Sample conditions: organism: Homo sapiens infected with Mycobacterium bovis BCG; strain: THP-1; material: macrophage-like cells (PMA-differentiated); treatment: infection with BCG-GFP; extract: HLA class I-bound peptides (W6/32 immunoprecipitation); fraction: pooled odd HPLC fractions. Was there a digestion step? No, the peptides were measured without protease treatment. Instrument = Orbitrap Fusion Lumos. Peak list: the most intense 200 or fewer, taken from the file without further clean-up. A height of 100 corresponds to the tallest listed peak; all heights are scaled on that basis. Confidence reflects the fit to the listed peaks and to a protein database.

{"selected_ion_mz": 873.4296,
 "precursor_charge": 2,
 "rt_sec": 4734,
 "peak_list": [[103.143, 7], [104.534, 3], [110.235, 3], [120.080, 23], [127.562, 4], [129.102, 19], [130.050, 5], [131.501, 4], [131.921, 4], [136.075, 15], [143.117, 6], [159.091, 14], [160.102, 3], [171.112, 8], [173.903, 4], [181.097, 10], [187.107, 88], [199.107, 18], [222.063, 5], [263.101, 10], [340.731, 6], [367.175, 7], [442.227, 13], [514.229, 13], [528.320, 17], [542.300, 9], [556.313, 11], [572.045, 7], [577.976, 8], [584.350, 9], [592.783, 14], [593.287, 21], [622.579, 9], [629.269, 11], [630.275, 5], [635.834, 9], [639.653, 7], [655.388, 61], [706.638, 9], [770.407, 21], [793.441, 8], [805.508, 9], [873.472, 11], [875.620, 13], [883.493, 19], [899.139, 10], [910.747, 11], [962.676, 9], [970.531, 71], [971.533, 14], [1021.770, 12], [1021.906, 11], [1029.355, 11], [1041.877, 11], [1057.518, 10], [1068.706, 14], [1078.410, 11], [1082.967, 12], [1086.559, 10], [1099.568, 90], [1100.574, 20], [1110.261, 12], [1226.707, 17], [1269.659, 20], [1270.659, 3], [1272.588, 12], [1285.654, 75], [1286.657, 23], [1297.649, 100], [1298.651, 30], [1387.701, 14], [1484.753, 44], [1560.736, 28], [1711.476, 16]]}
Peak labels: 187.107 [y2]; 584.350 [y5]; 655.388 [y6]; 770.407 [y7]; 883.493 [y8]; 970.531 [y9]; 1099.568 [y10]; 1285.654 [y11]; 263.101 [b2]; 629.269 [b5-H2O]; 171.112 [int PT-CO]; 181.097 [int PT-H2O]; 199.107 [int PT]; 514.229 [int PTWE]; 120.080 [imm(F)]; 159.091 [imm(W)]; 630.275 [b5-H2O 13C]; 971.533 [y9 13C]; 1100.574 [y10 13C]; 1286.657 [y11 13C]
First choice: FDPTWESLDARQLPA
Est. probability: 99%
Modified residues: none
Elemental formula: C79H116N20O25
Mass error: +1.5 ppm
Matched intensity: 46%
Protein: Plasma alpha-L-fucosidase (FUCA2, Q9BTY2)
Location: 34-48
Observed mass: 1744.845 Da